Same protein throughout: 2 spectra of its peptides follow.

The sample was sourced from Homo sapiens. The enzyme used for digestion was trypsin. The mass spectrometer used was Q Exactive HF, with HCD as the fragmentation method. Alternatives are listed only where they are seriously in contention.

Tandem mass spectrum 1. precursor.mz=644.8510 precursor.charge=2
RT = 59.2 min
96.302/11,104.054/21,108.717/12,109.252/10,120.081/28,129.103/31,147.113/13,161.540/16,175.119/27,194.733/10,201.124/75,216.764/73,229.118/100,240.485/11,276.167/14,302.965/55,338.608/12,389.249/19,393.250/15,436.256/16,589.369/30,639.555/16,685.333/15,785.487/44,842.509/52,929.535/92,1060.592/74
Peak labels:
175.119: y1 +R
276.167: y2 +T
389.249: y3 +L
589.369: y5 +TV
785.487: y7 +PV
393.250: y7++
842.509: y8 +G
929.535: y9 +S
1060.592: y10 +M
229.118: b2 +VE
201.124: a2
104.054: Imm-M
Call: VEMSGPVTVLTR - 99%

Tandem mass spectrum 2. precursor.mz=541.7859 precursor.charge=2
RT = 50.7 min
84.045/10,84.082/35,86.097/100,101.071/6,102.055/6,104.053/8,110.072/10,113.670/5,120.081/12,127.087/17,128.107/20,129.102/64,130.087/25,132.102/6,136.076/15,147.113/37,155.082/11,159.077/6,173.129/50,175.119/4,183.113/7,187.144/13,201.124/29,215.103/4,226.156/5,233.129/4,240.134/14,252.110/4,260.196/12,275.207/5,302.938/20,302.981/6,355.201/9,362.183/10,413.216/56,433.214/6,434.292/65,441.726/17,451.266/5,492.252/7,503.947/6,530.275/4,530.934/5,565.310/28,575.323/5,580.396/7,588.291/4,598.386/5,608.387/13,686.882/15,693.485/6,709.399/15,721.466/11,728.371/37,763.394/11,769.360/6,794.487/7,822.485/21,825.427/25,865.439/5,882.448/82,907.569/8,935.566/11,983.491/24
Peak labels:
132.102: y1 +I
451.266: y3 +RY
565.310: y4 +N
728.371: y5 +Y
825.427: y6 +P
413.216: y6++
882.448: y7 +G
441.726: y7++
983.491: y8 +T
492.252: y8++
201.124: b2 +VT
355.201: b4 +GP
433.214: y7-NH3++
183.113: b2-H2O
240.134: b3-H2O
173.129: a2
127.087: GP-CO internal
155.082: GP internal
159.077: TG internal
86.097: Imm-L/I
136.076: Imm-Y
Call: VTGPYNRYI - 99%

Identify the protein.
Methylcytosine dioxygenase TET2 (TET2, Q6N021).